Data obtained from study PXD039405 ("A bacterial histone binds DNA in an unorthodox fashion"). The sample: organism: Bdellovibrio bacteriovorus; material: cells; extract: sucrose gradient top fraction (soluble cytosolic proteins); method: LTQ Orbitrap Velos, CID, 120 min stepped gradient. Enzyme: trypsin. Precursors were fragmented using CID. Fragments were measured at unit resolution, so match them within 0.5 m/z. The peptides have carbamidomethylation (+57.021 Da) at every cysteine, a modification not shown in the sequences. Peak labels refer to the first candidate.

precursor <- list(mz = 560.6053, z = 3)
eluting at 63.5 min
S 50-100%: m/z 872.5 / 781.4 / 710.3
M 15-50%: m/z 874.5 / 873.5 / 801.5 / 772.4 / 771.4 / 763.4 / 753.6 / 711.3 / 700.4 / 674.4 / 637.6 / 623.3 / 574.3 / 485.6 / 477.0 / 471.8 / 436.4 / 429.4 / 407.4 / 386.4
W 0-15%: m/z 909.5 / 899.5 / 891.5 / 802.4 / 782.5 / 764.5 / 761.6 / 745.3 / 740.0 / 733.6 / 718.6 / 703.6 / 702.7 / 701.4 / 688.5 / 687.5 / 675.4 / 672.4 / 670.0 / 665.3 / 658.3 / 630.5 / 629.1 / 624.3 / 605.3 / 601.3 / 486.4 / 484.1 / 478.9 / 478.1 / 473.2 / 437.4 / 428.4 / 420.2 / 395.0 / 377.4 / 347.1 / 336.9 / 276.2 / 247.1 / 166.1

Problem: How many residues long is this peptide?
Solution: Its length is 15 residues.

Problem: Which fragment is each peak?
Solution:
mz,ion
276.2,y2 +TR
407.4,y3 +M
623.3,y5 +SE
710.3,y6 +S
781.4,y7 +A
909.5,y8 +Q
601.3,b5
700.4,b6 +V
771.4,b7 +A
386.4,b7++
899.5,b8 +Q
485.6,b9++ +A
637.6,b12++ +SSE
753.6,b14++ +MT
605.3,y5-H2O
891.5,y8-H2O
377.4,b7-H2O++
672.4,a6
624.3,y5 13C
701.4,b6 13C
711.3,y6 13C
772.4,b7 13C
782.5,y7 13C

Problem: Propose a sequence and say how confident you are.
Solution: {"IRDTDVAQASSEMTR": 0.99}

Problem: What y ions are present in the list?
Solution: y2, y3, y5, y6, y7 and y8.

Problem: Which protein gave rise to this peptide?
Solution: Flagellin (fliC5, Q6H8R3, Bdellovibrio bacteriovorus), residues 236 to 250 (other genes whose proteins hold it: 2).

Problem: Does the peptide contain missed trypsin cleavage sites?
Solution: 1 in total, after R2.

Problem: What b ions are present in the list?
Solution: b5, b6, b7, b8, b9, b12 and b14.